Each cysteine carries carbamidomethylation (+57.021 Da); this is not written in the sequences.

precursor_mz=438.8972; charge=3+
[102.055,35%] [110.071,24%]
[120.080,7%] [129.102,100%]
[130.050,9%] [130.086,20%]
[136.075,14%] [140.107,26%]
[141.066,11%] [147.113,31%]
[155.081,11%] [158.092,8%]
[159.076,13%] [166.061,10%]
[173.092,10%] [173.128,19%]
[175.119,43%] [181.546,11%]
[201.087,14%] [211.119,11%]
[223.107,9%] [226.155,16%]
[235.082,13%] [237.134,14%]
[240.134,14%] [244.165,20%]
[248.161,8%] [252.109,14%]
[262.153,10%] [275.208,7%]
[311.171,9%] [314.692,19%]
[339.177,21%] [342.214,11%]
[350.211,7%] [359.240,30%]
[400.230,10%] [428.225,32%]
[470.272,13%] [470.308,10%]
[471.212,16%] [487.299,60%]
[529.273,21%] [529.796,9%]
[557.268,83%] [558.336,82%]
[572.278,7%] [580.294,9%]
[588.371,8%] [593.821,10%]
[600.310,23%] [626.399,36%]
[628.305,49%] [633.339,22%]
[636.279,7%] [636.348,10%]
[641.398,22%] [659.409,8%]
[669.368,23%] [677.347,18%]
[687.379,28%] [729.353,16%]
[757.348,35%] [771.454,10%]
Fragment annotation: 102.055: imm. E, 158.092: y1-17, 175.119: y1, 211.119: b2-17, 342.214: y2-17, 359.240: y2, 400.230: a4, 428.225: b4, 470.272: y3-17, 487.299: y3, 529.273: a5, 557.268: b5, 558.336: y4, 600.310: a6, 628.305: b6, 669.368: y5-18, 687.379: y5, 729.353: a7, 757.348: b7
Sequences that fit:
1. ARAEEAEAQK[Propionyl]R | 90%
Modified residues: propionylation on K10
Molecular formula: C53H91N19O20
Precursor error: +0.8 ppm
Protein match: Plectin (PLEC, Q15149)
Protein's organism: Homo sapiens

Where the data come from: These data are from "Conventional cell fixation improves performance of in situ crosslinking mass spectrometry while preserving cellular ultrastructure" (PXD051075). The study's record names Escherichia coli and Homo sapiens. Recorded for this sample: strain: A549; material: cells; treatment: no fixation; dose: 1 mM labeling reagent; time: 30 min labeling; medium: Ham's F-12K with 10% FBS. Digest: trypsin. Acquisition details: instrument Orbitrap Eclipse, fragmentation HCD.